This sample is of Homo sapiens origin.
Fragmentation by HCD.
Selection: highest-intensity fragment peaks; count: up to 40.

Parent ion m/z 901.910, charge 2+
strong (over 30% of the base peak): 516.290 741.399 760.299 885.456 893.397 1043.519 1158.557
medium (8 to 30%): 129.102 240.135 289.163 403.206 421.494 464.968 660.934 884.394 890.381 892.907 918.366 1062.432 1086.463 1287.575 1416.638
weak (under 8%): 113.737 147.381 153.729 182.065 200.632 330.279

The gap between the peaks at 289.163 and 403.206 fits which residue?
The spacing comes out at 114.043. That corresponds to asparagine (N), residue mass 114.043.

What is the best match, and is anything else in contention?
{"KEEEEDGTGSPQLNNR": "90%"}

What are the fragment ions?
ion	m/z
b2-H2O	240.135
y2	289.163
y3	403.206
y4	516.290
y6	741.399
b6	760.299
y8	885.456
a8	890.381
parent-H2O 2+	892.907
parent-NH3 2+	893.397
b8	918.366
y10	1043.519
b10	1062.432
y11	1158.557
y12	1287.575
y13	1416.638

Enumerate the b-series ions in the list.
b6, b8 and b10.

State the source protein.
Beta-arrestin-1 (ARRB1, P49407), residues 403 to 418.

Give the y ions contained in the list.
y2, y3, y4, y6, y8, y10, y11, y12 and y13.

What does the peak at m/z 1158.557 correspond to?
Peak m/z 1158.557 -> y11: the last 11 residues (DGTGSPQLNNR), charge 1+.